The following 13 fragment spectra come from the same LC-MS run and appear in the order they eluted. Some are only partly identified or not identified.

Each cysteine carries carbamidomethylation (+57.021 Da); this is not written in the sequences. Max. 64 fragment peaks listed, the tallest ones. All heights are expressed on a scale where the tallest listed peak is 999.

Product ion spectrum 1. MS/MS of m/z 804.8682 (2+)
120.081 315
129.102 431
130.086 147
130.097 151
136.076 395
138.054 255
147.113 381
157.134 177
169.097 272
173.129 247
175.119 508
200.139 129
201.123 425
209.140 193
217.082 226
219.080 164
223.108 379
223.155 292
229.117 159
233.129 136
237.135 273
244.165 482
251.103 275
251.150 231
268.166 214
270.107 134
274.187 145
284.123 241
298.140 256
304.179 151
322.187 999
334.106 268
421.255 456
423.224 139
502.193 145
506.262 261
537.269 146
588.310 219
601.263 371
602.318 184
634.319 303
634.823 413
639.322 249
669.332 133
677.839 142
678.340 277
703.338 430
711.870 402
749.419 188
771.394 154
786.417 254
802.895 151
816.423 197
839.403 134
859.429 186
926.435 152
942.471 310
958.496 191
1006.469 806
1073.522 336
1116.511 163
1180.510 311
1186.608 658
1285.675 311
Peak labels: 175.119 -> y1, 201.123 -> a2, 229.117 -> b2, 274.187 -> y2, 298.140 -> b3-18, 588.310 -> y5, 703.338 -> y6, 816.423 -> y7, 1116.511 -> y10-64, 1180.510 -> y10
Best candidate: EVSLGCM(ox)LN(deam)GQEVR - highly likely
PTMs: oxidation on M7 and deamidation on N9

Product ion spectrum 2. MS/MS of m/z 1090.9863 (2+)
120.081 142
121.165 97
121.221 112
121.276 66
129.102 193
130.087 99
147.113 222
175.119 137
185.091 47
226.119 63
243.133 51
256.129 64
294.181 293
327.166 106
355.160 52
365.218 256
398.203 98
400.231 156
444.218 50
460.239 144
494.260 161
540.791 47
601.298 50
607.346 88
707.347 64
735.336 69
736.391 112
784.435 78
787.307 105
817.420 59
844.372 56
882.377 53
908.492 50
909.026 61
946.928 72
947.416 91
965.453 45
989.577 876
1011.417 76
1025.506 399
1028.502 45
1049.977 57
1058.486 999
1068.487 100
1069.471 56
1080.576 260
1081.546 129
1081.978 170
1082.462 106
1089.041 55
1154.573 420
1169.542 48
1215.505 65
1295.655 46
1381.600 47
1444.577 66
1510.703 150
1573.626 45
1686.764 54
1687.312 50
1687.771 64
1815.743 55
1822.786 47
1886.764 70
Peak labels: 120.081 -> Imm-F, 129.102 -> y1-18, 130.087 -> y1-17, 147.113 -> y1, 294.181 -> y2, 365.218 -> y3, 444.218 -> b4, 494.260 -> y4, 607.346 -> y5, 707.347 -> a6, 735.336 -> b6, 736.391 -> y6, 787.307 -> b13^2, 882.377 -> b7, 946.928 -> y15^2, 947.416 -> b8-64, 965.453 -> y8, 1011.417 -> b8, 1058.486 -> precursor-64^2, 1081.978 -> precursor-17^2, 1169.542 -> y10, 1215.505 -> b10, 1444.577 -> b12, 1573.626 -> b13, 1815.743 -> b15, 1822.786 -> b16-64, 1886.764 -> b16
Best candidate: TADRQYM(ox)EGFNDELEAFK selected as M+1 - almost certain
PTMs: oxidation on M7

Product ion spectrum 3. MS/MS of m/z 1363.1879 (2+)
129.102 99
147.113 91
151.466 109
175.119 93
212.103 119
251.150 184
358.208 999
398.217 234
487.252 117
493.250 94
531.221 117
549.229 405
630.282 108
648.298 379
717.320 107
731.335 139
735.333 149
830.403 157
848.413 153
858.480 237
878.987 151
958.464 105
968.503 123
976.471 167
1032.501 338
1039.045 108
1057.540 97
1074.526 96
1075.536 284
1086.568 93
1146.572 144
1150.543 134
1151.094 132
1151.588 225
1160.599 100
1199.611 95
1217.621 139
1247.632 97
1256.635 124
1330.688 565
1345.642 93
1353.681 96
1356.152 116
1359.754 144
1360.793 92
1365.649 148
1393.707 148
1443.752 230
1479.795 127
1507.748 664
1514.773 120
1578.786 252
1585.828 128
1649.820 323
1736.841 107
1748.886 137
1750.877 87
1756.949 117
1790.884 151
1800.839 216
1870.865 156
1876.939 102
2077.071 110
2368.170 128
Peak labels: 129.102 -> y1-18, 147.113 -> y1, 212.103 -> int(PN), 358.208 -> y3, 487.252 -> y4, 531.221 -> b6-18, 549.229 -> b6, 630.282 -> b7-18, 648.298 -> b7, 717.320 -> b8-18, 735.333 -> b8, 830.403 -> b9-18, 848.413 -> b9, 958.464 -> b10-18, 968.503 -> y9-64, 976.471 -> b10, 1032.501 -> y9, 1039.045 -> y19^2, 1057.540 -> b11-18, 1075.536 -> b11, 1146.572 -> b12, 1151.094 -> y22-17^2, 1151.588 -> y22-17^2 M+1, 1160.599 -> y10, 1199.611 -> b13-18, 1217.621 -> b13, 1247.632 -> y11, 1330.688 -> precursor-64^2, 1353.681 -> precursor-18^2, 1443.752 -> y13-64, 1507.748 -> y13, 1578.786 -> y14, 1585.828 -> y15-64, 1649.820 -> y15, 1748.886 -> y16, 1876.939 -> b19, 2077.071 -> y19
Best candidate: DFGSAAVSLQVAAPYSKPSM(ox)TLEPNK selected as M+1 - more likely than not; or DFGSAAVSLQVAAPYSKP(ox)SMTLEPNK selected as M+1 - less likely
These differ only in where the modification sits.

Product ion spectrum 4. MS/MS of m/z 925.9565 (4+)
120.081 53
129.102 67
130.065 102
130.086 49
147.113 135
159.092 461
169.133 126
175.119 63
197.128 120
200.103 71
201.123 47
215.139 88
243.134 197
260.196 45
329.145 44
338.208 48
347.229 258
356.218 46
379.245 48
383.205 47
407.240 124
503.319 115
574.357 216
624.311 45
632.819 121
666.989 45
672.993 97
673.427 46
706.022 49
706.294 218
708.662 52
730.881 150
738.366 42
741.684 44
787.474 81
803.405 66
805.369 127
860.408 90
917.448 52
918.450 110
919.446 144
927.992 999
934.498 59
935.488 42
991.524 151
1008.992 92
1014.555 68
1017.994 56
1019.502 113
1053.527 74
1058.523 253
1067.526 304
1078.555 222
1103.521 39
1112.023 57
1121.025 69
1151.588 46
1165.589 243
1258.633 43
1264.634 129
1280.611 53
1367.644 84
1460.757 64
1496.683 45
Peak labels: 129.102 -> y1-18, 130.086 -> y1-17, 147.113 -> y1, 159.092 -> Imm-W, 215.139 -> y4-17^2, 260.196 -> y2, 347.229 -> y3, 379.245 -> a4, 383.205 -> int(PVW), 407.240 -> b4, 503.319 -> y5, 574.357 -> y6, 624.311 -> y12-17^2, 632.819 -> y12^2, 673.427 -> y7, 730.881 -> y14^2, 787.474 -> y8, 934.498 -> y9, 991.524 -> y10, 1014.555 -> y11-64, 1058.523 -> b10, 1078.555 -> y11, 1112.023 -> b21-18^2, 1121.025 -> b21^2, 1264.634 -> y12, 1460.757 -> y14
Best candidate: LGVHPLSCHGW(ox)VLGEHGDSSVPVWSGM(ox)NVAGVSLK - less likely

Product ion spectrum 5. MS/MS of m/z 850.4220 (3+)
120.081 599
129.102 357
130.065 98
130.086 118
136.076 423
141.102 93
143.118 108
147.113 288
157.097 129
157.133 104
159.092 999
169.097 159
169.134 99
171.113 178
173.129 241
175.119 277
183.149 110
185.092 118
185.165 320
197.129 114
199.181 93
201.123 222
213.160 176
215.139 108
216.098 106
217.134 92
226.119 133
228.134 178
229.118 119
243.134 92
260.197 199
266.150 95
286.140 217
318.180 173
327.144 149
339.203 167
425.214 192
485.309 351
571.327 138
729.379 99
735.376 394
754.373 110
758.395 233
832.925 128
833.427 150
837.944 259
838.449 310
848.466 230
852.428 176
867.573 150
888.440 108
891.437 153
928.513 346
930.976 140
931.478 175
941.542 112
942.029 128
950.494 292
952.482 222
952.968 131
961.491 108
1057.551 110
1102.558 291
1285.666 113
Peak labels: 120.081 -> Imm-F, 136.076 -> Imm-Y, 159.092 -> Imm-W, 175.119 -> y1, 327.144 -> b3-18, 425.214 -> y3, 735.376 -> y19^3, 754.373 -> y6, 832.925 -> y14^2, 833.427 -> y14^2 M+1, 888.440 -> y15-17^2, 891.437 -> y7, 1102.558 -> y19^2
Best candidate: ASWPSVQQGLQQSFLHTLDSYR selected as M+1 - about even; or ASWPSVQQ(deam)GLQQSFLHTLDSYR - less likely; or ASWPSVQ(deam)QGLQQSFLHTLDSYR - less likely

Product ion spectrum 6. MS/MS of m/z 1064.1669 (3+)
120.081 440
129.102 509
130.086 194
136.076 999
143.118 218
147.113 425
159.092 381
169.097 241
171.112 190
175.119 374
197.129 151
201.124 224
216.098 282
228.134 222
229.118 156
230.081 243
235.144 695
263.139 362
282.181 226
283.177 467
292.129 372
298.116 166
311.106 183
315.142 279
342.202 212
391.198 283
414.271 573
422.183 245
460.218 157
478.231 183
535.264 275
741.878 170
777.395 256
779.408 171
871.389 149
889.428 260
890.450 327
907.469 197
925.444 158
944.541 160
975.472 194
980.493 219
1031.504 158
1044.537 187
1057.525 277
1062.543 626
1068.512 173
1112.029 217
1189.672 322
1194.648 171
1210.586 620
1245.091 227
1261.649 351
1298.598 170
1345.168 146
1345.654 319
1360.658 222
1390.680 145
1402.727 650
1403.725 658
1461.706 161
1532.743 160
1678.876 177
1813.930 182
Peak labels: none made
Best candidate: no reliable match

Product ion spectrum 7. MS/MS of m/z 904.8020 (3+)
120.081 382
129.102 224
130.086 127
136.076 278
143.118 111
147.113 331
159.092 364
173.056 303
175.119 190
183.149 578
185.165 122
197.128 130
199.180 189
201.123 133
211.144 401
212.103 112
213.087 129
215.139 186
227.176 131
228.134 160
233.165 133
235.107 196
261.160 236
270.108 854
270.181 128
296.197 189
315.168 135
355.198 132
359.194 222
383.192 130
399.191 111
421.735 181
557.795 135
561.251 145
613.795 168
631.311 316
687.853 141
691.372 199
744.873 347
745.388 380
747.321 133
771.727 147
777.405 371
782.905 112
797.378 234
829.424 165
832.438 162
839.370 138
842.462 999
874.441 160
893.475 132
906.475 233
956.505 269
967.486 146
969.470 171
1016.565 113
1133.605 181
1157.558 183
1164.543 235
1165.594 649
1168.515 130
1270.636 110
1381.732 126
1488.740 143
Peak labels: 129.102 -> y1-18, 130.086 -> y1-17, 147.113 -> y1, 159.092 -> Imm-W, 173.056 -> b1, 270.108 -> b2, 355.198 -> a3, 383.192 -> b3, 421.735 -> y8^2, 561.251 -> int(IWNM(ox)), 777.405 -> y20^3, 842.462 -> y8, 956.505 -> y9, 1133.605 -> y20-64^2, 1165.594 -> y20^2
Best candidate: (carb)-EPLPPIQQHIWNM(ox)LNPPAEVTTK - about even

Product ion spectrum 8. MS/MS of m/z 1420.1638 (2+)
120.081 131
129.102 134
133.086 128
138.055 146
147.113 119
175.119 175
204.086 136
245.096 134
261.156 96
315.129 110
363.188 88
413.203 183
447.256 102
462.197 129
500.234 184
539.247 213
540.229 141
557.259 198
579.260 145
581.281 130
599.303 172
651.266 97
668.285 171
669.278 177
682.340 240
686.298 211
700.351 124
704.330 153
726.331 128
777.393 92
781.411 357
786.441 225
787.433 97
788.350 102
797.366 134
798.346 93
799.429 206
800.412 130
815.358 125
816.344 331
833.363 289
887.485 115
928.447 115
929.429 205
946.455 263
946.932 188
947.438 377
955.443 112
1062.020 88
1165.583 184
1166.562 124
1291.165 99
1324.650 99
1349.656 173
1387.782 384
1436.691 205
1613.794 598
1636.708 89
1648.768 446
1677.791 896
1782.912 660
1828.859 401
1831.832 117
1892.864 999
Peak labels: 120.081 -> Imm-F, 129.102 -> y1-18, 147.113 -> y1, 245.096 -> int(PM(ox)), 315.129 -> int(ENA), 363.188 -> y3, 462.197 -> int(NAEF), 539.247 -> b5-18, 540.229 -> b5-17, 557.259 -> b5, 579.260 -> y5, 668.285 -> b6-18, 669.278 -> b6-17, 686.298 -> b6, 726.331 -> y6, 797.366 -> y7, 815.358 -> b7-18, 816.344 -> b7-17, 833.363 -> b7, 928.447 -> b8-18, 929.429 -> b8-17, 946.455 -> b8, 946.932 -> y18^2, 947.438 -> y18^2 M+1, 955.443 -> y9, 1165.583 -> y11, 1349.656 -> y13, 1436.691 -> y14, 1648.768 -> y16, 1828.859 -> y18-64, 1892.864 -> y18
Best candidate: ELENAEFIPM(ox)PDSPSPLSAAFSESEK selected as M+1 - almost certain
PTMs: oxidation on M10

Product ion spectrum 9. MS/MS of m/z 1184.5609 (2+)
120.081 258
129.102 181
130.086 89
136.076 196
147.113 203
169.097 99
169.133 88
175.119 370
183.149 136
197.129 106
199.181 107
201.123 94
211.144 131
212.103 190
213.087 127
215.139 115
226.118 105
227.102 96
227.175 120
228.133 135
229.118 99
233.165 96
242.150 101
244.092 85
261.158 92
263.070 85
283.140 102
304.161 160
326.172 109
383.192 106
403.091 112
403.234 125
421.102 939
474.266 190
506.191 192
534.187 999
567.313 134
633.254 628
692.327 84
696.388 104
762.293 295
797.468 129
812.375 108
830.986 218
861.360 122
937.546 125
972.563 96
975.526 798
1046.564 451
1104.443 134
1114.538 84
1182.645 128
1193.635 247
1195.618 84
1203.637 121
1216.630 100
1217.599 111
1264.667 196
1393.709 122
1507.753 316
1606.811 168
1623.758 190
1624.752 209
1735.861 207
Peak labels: 120.081 -> Imm-F, 136.076 -> Imm-Y, 169.097 -> int(AP), 175.119 -> y1, 201.123 -> int(DL-28), 226.118 -> int(PQ), 229.118 -> int(DL), 244.092 -> int(NE), 263.070 -> int(M(ox)D), 304.161 -> y2, 403.091 -> b3-18, 403.234 -> y3, 421.102 -> b3, 474.266 -> y4, 506.191 -> a4, 534.187 -> b4, 633.254 -> b5, 762.293 -> b6, 861.360 -> b7, 975.526 -> y8, 1046.564 -> y9, 1104.443 -> b9, 1193.635 -> y10, 1264.667 -> y11, 1393.709 -> y12, 1507.753 -> y13, 1606.811 -> y14, 1735.861 -> y15
Best candidate: (carb)-DM(ox)DLVEVNEAFAPQYLAVER - more likely than not

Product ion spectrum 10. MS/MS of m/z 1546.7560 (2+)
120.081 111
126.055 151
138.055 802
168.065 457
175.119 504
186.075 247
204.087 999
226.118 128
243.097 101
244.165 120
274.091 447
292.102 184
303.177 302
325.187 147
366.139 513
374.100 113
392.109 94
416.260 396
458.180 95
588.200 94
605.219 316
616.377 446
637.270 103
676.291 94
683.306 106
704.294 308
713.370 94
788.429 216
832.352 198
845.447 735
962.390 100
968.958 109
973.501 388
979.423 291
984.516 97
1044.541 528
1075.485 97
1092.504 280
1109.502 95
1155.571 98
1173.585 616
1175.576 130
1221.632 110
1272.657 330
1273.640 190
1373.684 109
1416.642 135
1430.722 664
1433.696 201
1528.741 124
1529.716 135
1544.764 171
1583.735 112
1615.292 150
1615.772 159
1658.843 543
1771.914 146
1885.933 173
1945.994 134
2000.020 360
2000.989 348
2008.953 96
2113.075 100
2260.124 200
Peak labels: 120.081 -> Imm-F, 175.119 -> y1, 303.177 -> y2, 374.100 -> int(EDM(ox)-18), 392.109 -> int(EDM(ox)), 416.260 -> y3, 458.180 -> b4, 588.200 -> b5-17, 605.219 -> b5, 616.377 -> y5, 704.294 -> b6, 788.429 -> y7, 832.352 -> b7, 845.447 -> y8, 962.390 -> b8-17, 973.501 -> y9, 979.423 -> b8, 1044.541 -> y10, 1075.485 -> b9-17, 1092.504 -> b9, 1155.571 -> y11-18, 1173.585 -> y11, 1272.657 -> y12, 1373.684 -> y13, 1416.642 -> b12-17, 1430.722 -> y14, 1433.696 -> b12, 1528.741 -> b13-18, 1529.716 -> b13-17, 1658.843 -> y16, 1771.914 -> y17, 1885.933 -> y18, 2000.020 -> y19, 2113.075 -> y20, 2260.124 -> y21
Best candidate: NVEDM(ox)VQFINNILDGTVEAQGGDSILQR selected as M+1 - almost certain
PTMs: oxidation on M5

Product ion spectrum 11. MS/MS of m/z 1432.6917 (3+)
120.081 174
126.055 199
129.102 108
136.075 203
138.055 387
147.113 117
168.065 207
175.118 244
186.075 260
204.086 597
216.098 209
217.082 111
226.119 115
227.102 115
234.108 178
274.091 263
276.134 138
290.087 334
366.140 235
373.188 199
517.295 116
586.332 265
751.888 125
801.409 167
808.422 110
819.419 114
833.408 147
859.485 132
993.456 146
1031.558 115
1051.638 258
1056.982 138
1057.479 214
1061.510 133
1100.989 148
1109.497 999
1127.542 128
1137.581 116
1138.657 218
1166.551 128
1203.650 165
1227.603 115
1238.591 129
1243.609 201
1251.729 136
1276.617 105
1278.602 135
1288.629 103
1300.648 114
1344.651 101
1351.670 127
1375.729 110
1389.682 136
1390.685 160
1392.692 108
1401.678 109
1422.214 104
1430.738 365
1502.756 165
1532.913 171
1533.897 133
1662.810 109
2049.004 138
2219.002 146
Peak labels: 120.081 -> Imm-F, 136.075 -> Imm-Y, 216.098 -> y2-18, 217.082 -> y2-17, 234.108 -> y2, 833.408 -> b8, 1061.510 -> b10, 1100.989 -> y20-17^2, 1109.497 -> y20^2, 1243.609 -> b12-18, 1389.682 -> b13, 1390.685 -> b13 M+1, 1502.756 -> b14
Best candidate: LALYEDGALDSLQLLSSSSLPGLGLEQDRQGPEESDEFQS selected as M+2 - about even

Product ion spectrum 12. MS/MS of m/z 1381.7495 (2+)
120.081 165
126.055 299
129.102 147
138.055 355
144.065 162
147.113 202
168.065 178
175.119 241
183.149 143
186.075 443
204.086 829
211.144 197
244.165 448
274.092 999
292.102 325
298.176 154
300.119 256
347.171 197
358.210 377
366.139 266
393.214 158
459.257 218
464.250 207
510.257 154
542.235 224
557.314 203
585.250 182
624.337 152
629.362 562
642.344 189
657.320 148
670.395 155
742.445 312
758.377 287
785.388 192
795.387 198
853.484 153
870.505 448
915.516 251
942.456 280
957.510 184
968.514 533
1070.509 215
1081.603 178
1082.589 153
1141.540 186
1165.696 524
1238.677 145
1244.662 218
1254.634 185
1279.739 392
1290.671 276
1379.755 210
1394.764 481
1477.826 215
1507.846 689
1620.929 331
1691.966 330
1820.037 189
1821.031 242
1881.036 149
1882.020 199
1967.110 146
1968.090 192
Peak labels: 120.081 -> Imm-F, 129.102 -> y1-18, 147.113 -> y1, 183.149 -> int(PL-28), 211.144 -> int(PL), 244.165 -> y2, 298.176 -> int(SPL), 300.119 -> int(PDS), 347.171 -> int(FQA), 358.210 -> y3, 459.257 -> y4, 510.257 -> int(PDSPL), 585.250 -> b6, 629.362 -> y6, 657.320 -> int(PDSPLF), 670.395 -> int(PLFQAI), 742.445 -> y7, 795.387 -> b8, 853.484 -> y8-17, 870.505 -> y8, 942.456 -> b9, 1070.509 -> b10, 1165.696 -> y11, 1238.677 -> y23^2, 1254.634 -> b12, 1279.739 -> y12, 1394.764 -> y13, 1507.846 -> y14, 1620.929 -> y15, 1691.966 -> y16, 1820.037 -> y17, 1821.031 -> y17 M+1, 1967.110 -> y18
Best candidate: GIDPDSPLFQAILDNPVVQLGLTNPK selected as M+1 - almost certain
PTMs: none

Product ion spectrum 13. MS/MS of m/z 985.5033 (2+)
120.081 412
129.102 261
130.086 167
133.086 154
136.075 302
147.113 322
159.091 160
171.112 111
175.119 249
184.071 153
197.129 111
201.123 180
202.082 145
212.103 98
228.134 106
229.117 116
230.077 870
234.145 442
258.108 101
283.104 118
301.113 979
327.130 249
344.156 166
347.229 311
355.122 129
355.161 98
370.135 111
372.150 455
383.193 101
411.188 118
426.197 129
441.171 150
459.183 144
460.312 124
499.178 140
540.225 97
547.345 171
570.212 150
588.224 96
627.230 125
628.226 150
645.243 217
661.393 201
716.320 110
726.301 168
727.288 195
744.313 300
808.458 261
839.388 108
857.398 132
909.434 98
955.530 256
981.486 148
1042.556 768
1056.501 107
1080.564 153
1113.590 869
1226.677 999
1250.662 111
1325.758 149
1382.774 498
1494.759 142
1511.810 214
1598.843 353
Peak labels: 120.081 -> Imm-F, 129.102 -> y1-18, 130.086 -> y1-17, 147.113 -> y1, 201.123 -> int(SL), 202.082 -> a2, 230.077 -> b2, 234.145 -> y2, 258.108 -> int(N(deam)AA), 283.104 -> b3-18, 301.113 -> b3, 344.156 -> a4, 347.229 -> y3, 355.122 -> b4-17, 372.150 -> b4, 441.171 -> b5-18, 459.183 -> b5, 460.312 -> y4, 547.345 -> y5, 570.212 -> b6-18, 588.224 -> b6, 628.226 -> b7-17, 645.243 -> b7, 661.393 -> y6, 716.320 -> a8, 726.301 -> b8-18, 727.288 -> b8-17, 744.313 -> b8, 808.458 -> y7, 839.388 -> b9-18, 857.398 -> b9, 955.530 -> y8, 1042.556 -> y9, 1113.590 -> y10, 1226.677 -> y11, 1382.774 -> y13, 1511.810 -> y14, 1598.843 -> y15
Best candidate: NN(deam)AASEGVLASFFNSLLSK - more likely than not; or N(deam)NAASEGVLASFFNSLLSK - less likely
These differ only in where the modification sits.

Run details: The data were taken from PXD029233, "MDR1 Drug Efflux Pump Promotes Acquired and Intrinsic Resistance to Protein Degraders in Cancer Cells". The sample was sourced from Homo sapiens. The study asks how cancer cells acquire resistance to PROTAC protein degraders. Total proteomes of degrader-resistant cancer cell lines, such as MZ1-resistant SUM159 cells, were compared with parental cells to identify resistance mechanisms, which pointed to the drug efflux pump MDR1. Recorded for this sample: strain: SUM159; material: cancer cells; resistance: MZ1-resistant; extract: total proteome. Proteolysis was carried out with trypsin. MS/MS fragmentation: HCD.